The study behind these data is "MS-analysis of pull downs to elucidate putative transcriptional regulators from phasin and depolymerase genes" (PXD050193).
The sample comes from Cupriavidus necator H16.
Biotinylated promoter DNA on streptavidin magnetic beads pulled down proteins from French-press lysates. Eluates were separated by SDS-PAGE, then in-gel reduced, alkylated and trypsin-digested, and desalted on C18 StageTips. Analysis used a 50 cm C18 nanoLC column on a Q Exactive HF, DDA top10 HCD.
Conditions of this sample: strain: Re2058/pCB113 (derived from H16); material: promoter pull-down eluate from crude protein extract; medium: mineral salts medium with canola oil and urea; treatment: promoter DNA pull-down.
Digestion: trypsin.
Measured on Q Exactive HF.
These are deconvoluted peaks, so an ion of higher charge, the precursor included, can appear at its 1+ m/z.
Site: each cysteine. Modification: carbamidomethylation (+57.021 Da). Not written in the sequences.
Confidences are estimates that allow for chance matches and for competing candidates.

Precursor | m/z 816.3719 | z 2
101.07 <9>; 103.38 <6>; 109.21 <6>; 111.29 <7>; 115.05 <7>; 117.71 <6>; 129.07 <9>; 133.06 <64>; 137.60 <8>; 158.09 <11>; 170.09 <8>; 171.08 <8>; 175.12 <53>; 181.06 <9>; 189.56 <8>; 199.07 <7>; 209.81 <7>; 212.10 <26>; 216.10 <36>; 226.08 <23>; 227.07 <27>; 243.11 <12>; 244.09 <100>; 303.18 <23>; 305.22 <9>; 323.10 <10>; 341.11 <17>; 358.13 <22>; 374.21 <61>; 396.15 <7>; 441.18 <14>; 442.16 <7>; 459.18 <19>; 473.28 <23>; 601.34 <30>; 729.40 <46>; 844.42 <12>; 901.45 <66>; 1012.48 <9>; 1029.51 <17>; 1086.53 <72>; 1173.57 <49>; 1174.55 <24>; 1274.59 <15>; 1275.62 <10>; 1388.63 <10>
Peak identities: 244.09 = b2; 1086.53 = y11; 901.45 = y9; 374.21 = y3; 175.12 = y1; 1173.57 = y12; 729.40 = y7; 216.10 = a2; 601.34 = y6; 227.07 = b2-NH3; 303.18 = y2; 226.08 = b2-H2O; 473.28 = y4; 358.13 = b3; 459.18 = b4; 341.11 = b3-NH3; 1029.51 = y10; 441.18 = b4-H2O; 243.11 = internal-QN; 844.42 = y8; 158.09 = y1-NH3; 101.07 = Q immonium; 129.07 = internal-GA; 1012.48 = y10-NH3; 442.16 = b4-NH3
Rank 1: DQNTSGQGDQGAVAQR
Posterior probability: 99%
Other possibilities: none found
Modifications: none; Precursor error: -0.2 ppm; Explained intensity: 75%; Bond coverage: 13 of 15; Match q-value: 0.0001; Source protein: Hsp20/alpha crystallin family protein (ibpA2, Q0KBR2); Location: 11-26; Organism: Cupriavidus necator; Measured neutral mass: 1630.729 Da